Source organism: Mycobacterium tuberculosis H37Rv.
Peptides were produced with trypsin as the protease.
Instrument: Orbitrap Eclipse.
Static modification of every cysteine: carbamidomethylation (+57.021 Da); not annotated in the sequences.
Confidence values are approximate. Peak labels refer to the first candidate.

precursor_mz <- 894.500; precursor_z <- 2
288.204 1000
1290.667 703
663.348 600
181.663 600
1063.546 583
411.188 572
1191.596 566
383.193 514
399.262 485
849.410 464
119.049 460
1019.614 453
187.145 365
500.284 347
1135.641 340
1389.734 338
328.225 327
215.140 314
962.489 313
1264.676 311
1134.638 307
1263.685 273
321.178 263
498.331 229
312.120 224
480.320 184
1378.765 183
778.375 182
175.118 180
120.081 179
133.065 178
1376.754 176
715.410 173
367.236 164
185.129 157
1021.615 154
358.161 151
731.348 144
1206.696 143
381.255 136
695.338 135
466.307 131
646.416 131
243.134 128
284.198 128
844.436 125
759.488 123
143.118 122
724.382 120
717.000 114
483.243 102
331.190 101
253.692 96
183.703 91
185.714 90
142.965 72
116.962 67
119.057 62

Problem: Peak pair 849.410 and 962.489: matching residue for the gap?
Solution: gap=113.079; residue=leucine or isoleucine (L/I); residue mass=113.084

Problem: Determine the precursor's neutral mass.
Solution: Mass (neutral) 1786.985 Da, computed as (m/z − 1.00728) × 2.

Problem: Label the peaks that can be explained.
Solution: {"y1 +R": 175.118, "y2 +I": 288.204, "y4 +PD": 500.284, "y5 +Y": 663.348, "y6 +D": 778.375, "y7 +A": 849.410, "y8 +L": 962.489, "y9 +T": 1063.546, "y10 +Q": 1191.596, "y11 +V": 1290.667, "y12 +V": 1389.734, "b2 +TI": 215.140, "b3 +L": 328.225, "b4 +A": 399.262, "b5 +V": 498.331, "b4-H2O": 381.255, "b5-H2O": 480.320, "a2": 187.145, "internal LA": 185.129, "internal LAV": 284.198}

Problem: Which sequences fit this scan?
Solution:
#1 TILAVVQTLADYPDIR 99%

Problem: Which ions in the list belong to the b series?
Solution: b2, b3, b4 and b5.

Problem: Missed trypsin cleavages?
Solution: The peptide contains none.